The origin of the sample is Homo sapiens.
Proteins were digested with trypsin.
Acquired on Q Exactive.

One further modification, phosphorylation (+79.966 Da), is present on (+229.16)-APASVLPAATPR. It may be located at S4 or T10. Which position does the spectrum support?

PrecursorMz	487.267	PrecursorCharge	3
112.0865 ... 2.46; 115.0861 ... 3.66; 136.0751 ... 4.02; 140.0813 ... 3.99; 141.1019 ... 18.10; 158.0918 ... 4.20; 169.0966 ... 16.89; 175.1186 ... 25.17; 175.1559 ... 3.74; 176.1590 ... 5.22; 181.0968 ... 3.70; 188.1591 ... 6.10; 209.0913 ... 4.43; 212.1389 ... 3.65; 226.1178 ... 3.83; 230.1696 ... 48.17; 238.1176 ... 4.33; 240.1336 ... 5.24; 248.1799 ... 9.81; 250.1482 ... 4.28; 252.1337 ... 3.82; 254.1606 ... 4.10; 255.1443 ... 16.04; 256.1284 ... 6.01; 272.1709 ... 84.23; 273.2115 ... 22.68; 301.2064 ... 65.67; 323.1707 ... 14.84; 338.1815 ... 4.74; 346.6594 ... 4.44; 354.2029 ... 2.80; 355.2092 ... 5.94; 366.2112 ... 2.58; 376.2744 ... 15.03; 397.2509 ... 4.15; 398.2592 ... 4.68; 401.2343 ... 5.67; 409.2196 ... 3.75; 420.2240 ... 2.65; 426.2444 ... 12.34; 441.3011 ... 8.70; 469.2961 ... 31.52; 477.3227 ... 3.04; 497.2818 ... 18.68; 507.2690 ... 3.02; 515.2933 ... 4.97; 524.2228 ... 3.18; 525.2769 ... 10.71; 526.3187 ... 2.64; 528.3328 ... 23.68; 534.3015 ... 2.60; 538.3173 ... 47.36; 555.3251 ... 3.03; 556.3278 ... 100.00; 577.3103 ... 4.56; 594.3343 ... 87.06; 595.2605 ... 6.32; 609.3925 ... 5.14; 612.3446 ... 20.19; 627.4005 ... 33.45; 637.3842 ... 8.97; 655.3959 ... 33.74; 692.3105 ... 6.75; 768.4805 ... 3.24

T10 bears the modification, and the peptide is (+229.16)-APASVLPAAT(+79.97)PR. Placement on T10 fits b4 at 556.3278, b5 at 655.3959 and y6 at 692.3105; placement on S4 does not.

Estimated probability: 99%
Fragment ions:
- b4, 556.3278
- y6-H3PO4, 594.3343
- y2, 272.1709
- b1, 301.2064
- intact tag, 230.1696
- b4-H2O, 538.3173
- b5, 655.3959
- a5, 627.4005
- b3, 469.2961
- y1, 175.1186
- a4, 528.3328
- a1, 273.2115
- y5-H3PO4, 497.2818
- PA-CO internal, 141.1019
- PA internal, 169.0966
- y2-NH3, 255.1443
- y4-H3PO4, 426.2444
- b5-H2O, 637.3842
- a3, 441.3011
- y6, 692.3105
- y5, 595.2605
- PAS internal, 256.1284
- y3-H3PO4, 355.2092
- PAA internal, 240.1336
- b2, 398.2592
- y6++, 346.6594
- PAS-H2O internal, 238.1176
- y1-NH3, 158.0918
- y2-H2O, 254.1606
- b6, 768.4805
- y4, 524.2228
- R-NH3 immonium, 112.0865